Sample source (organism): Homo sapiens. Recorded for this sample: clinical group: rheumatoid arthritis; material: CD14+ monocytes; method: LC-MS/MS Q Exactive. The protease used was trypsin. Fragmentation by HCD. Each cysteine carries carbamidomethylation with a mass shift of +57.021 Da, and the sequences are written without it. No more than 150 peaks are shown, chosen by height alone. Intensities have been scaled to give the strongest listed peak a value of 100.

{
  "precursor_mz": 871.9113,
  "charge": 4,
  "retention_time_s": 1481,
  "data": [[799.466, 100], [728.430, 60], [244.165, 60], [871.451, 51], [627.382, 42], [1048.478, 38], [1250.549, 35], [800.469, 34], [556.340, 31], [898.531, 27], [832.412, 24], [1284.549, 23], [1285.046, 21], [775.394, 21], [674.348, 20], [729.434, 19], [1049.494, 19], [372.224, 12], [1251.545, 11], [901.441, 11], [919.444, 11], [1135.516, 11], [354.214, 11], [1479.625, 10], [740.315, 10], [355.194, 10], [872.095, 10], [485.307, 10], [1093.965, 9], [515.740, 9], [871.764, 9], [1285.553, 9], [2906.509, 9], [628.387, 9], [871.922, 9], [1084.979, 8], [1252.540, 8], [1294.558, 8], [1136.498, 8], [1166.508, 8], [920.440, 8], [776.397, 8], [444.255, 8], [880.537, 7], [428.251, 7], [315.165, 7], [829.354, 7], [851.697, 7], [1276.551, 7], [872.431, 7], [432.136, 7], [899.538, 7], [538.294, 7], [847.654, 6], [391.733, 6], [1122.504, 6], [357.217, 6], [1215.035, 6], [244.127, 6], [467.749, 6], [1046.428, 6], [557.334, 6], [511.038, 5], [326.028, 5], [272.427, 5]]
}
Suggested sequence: SSLRETTGSESDGGDSSSTKSEGANGTVATAAIQPK picked at isotope +1
ID confidence: moderate
Close rivals: SSLRETTGSESDGGDSSSTKSEGAN(deam)GTVATAAIQPK - very weak
Protein match: SH3 domain-containing kinase-binding protein 1 (SH3KBP1, Q96B97) | Protein's organism: Homo sapiens
Peak annotations for the leading candidate: ATA internal = 244.127; y2 = 244.165; ATAA internal = 315.165; y3-H2O = 354.214; y3-NH3 = 355.194; y3 = 372.224; b4 = 444.255; y4 = 485.307; b10-H2O(2+) = 515.740; y5 = 556.340; y6 = 627.382; y6 13C = 628.387; b6 = 674.348; y7 = 728.430; y7 13C = 729.434; b15(2+) = 740.315; b7 = 775.394; b7 13C = 776.397; y8 = 799.466; y8 13C = 800.469; b8 = 832.412; y9-H2O = 880.537; y9 = 898.531; y9 13C = 899.538; b9-H2O = 901.441; b9 = 919.444; b9 13C = 920.440; b10 = 1048.478; b11 = 1135.516; b12 = 1250.549; b12 13C = 1251.545; b12 13C2 = 1252.540; b27-H2O(2+) = 1284.549; b27-H2O(2+) 13C = 1285.046; b27-H2O(2+) 13C2 = 1285.553; b15 = 1479.625